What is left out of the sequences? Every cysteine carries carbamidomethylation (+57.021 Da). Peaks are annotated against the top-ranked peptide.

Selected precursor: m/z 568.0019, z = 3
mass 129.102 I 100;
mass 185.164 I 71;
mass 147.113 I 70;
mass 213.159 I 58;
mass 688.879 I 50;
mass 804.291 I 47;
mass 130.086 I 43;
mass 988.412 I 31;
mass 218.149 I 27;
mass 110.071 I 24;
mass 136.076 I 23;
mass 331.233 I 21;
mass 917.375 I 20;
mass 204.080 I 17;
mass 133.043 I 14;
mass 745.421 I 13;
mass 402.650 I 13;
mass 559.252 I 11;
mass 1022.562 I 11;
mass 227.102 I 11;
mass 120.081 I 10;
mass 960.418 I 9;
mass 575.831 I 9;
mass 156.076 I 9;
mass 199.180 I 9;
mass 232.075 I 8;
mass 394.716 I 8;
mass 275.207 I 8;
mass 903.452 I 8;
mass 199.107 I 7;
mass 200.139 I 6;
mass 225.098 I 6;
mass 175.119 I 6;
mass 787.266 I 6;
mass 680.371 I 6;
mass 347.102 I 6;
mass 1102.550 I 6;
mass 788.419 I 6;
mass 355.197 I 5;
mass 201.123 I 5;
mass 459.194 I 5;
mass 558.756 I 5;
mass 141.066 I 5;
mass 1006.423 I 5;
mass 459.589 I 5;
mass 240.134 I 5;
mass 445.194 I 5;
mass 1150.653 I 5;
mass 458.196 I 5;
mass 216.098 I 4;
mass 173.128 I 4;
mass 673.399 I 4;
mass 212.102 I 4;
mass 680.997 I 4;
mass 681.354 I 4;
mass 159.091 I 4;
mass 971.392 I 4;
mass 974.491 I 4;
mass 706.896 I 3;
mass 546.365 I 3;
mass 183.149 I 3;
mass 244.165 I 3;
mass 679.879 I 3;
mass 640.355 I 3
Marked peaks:
* 147.113 = y1 +K
* 275.207 = y2 +K
* 546.365 = y5 +SAL
* 1022.562 = y9
* 1150.653 = y10 +K
* 575.831 = y10 2+
* 640.355 = y11 2+ +E
* 688.879 = y12 2+ +P
* 459.589 = y12 3+
* 745.421 = y13 2+ +I
* 213.159 = b2 +VI
* 129.102 = y1-H2O
* 130.086 = y1-NH3
* 679.879 = y12-H2O 2+
* 680.371 = y12-NH3 2+
* 185.164 = a2
* 355.197 = PEK internal
* 120.081 = immonium F
Top hit: VIIPEKSQNFSALKK
Confidence in the match: high, 99%
Modifications: none | Formula: C78H132N20O22 | Calculated mass: 1700.9825 Da | Bond coverage: 8 of 14 | Protein match: Carboxypeptidase M (CPM, P14384) | Location: 376-390 | Organism: Homo sapiens | Measured neutral mass: 1700.984 Da | Order taken from the database: V1-I2, S7-F10, S11-L13

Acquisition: Taxonomy: Homo sapiens. Recorded for this sample: material: urine; clinical group: healthy; extract: protein fraction (ultrafiltration retentate, digested); fraction: fraction 7-9; method: LC-MS/MS, Q Exactive. The method of fragmentation was HCD.